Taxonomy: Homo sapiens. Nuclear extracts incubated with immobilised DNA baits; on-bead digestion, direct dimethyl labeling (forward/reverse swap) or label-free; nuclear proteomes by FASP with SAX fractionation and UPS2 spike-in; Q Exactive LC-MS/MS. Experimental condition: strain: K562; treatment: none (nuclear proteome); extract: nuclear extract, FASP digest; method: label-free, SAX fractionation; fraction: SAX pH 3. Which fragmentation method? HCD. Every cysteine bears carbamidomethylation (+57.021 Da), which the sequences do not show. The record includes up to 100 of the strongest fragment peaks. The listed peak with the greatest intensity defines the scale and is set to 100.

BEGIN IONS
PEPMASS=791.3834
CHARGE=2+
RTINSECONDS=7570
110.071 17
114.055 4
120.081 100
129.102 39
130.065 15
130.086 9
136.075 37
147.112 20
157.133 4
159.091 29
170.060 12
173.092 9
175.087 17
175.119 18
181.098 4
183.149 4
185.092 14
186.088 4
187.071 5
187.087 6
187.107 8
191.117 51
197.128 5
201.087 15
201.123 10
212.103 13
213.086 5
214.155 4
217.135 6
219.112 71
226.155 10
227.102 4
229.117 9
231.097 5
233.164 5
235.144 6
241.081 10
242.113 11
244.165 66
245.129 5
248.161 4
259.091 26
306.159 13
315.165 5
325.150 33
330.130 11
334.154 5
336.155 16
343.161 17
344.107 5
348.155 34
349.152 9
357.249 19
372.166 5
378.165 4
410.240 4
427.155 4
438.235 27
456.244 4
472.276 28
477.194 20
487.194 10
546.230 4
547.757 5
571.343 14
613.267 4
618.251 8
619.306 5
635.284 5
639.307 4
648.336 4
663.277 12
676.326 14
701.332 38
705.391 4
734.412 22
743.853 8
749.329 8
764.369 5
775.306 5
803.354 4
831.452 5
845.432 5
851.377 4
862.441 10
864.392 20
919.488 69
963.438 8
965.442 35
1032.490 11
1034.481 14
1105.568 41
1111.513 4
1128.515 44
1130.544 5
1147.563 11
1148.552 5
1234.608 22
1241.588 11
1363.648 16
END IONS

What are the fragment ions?
147.112 is y1 +K, 244.165 is y2 +P, 357.249 is y3 +L, 472.276 is y4 +D, 571.343 is y5 +V, 734.412 is y6 +Y, 919.488 is y8 +GQ, 1105.568 is y9 +W, 1234.608 is y10 +E, 1363.648 is y11 +E, 219.112 is b2 +FA, 348.155 is b3 +E, 477.194 is b4 +E, 663.277 is b5 +W, 129.102 is y1-H2O, 130.086 is y1-NH3, 226.155 is y2-H2O, 845.432 is y7-NH3, 191.117 is a2, 635.284 is a5, 186.088 is int. GQ, 201.087 is int. AE, 201.123 is int. DL-CO, 229.117 is int. DL, 231.097 is int. EE-CO, 241.081 is int. EE-H2O, 259.091 is int. EE, 330.130 is int. AEE, 349.152 is int. GQY, 372.166 is int. WGQ, 378.165 is int. YVD, 120.081 is imm. F, 136.075 is imm. Y, 159.091 is imm. W

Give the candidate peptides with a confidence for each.
* FAEEWGQYVDLPK (very high)
Apparently also in the isolation window: TAYVLADVMDDQLK (2+, m/z 791.39): 173.092 is b2, 336.155 is b3, 963.438 is y8, 1034.481 is y9, 1147.563 is y10